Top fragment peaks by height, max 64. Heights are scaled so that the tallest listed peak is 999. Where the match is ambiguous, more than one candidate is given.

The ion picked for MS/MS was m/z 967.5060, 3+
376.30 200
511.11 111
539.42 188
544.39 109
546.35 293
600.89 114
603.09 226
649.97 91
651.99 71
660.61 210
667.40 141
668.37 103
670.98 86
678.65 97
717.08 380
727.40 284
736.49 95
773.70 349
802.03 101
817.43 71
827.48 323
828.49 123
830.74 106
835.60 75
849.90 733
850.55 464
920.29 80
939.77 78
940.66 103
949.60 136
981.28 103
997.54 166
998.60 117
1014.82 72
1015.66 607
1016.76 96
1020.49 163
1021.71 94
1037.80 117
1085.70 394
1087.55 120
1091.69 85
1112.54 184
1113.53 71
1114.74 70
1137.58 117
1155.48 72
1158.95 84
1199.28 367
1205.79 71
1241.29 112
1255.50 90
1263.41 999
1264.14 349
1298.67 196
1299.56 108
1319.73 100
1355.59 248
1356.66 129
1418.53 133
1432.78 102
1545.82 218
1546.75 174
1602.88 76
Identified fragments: 376.30 y1 +K[TMT6plex]; 539.42 y2 +Y; 667.40 y3 +Q; 827.48 y4 +C[Carbamidomethyl]; 940.66 y5 +L; 997.54 y6 +G; 1112.54 y7 +D; 1298.67 y9 +GE; 649.97 y9 2+; 1355.59 y10 +G; 835.60 b5; 949.60 b6 +N; 1020.49 b7 +A; 1091.69 b8 +A; 546.35 b8 2+; 1319.73 b10 +LD; 1432.78 b11 +L; 717.08 b11 2+; 1545.82 b12 +L; 773.70 b12 2+; 1602.88 b13 +G; 802.03 b13 2+; 830.74 b14 2+ +G; 981.28 b17 2+ +EDG; 1037.80 b18 2+ +L; 1263.41 b21 2+ +C[Carbamidomethyl]QY; 817.43 b5-H2O; 828.49 y4 M+1; 998.60 y6 M+1; 1113.53 y7 M+1; 1299.56 y9 M+1; 1356.66 y10 M+1; 1546.75 b12 M+1
Proposed sequence: [TMT6plex]-IDTYLNAALDLLGGEDGLC[Carbamidomethyl]QYK[TMT6plex]
Est. probability: 99%
Mods: a TMT 6/10/11-plex tag on the N-terminus, carbamidomethylation on C19 and a TMT 6/10/11-plex tag on K22; Calculated monoisotopic mass: 2899.5043 Da; Mass error: -2.8 ppm; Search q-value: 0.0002; From protein: Group XIIA secretory phospholipase A2 (PLA2G12A, Q9BZM1); Protein positions: 45-66; Observed mass: 2899.496 Da

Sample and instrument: The sample was taken from Homo sapiens. Protease used: trypsin. The instrument in this experiment was Orbitrap Fusion Lumos; ions were fragmented by CID. Fragment m/z values are accurate only to about 0.5.